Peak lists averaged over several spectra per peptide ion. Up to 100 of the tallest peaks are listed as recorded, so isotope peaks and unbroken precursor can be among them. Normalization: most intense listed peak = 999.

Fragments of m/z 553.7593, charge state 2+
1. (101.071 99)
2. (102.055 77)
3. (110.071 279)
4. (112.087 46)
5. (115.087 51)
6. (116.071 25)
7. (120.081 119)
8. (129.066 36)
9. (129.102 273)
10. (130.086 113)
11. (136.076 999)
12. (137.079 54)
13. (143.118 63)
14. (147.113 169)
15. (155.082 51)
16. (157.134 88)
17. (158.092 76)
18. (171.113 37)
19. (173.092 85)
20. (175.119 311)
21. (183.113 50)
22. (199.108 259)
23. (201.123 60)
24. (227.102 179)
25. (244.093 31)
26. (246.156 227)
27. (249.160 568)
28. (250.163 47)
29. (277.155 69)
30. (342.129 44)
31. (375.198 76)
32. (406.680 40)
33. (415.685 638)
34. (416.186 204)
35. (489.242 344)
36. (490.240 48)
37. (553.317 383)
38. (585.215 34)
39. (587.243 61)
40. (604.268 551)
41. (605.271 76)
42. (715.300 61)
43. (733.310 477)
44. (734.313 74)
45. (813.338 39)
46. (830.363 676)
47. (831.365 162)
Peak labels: immonium E (102.055); immonium R-NH3 (112.087); immonium Y (136.076); immonium Y M+1 (137.079); y1-NH3 (158.092); y1 (175.119); int PE-CO (199.108); int PE (227.102); int NE (244.093); y2 (246.156); a2 (249.160); a2 M+1 (250.163); b2 (277.155); int PEN[Deamidated] (342.129); y3 (375.198); y7-H2O²⁺ (406.680); y7²⁺ (415.685); y7²⁺ M+1 (416.186); y4 (489.242); y4 M+1 (490.240); int PEN[Deamidated]NE (585.215); y5-NH3 (587.243); y5 (604.268); y5 M+1 (605.271); b6-NH3 (715.300); y6 (733.310); y6 M+1 (734.313); y7-NH3 (813.338); y7 (830.363); y7 M+1 (831.365)
Likeliest peptide: LYPEN[Deamidated]NEAR, 95%
Modified residues: deamidation on N5
Taxon: Escherichia coli

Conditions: Taxon: Escherichia coli. The peptide ions were fragmented by HCD.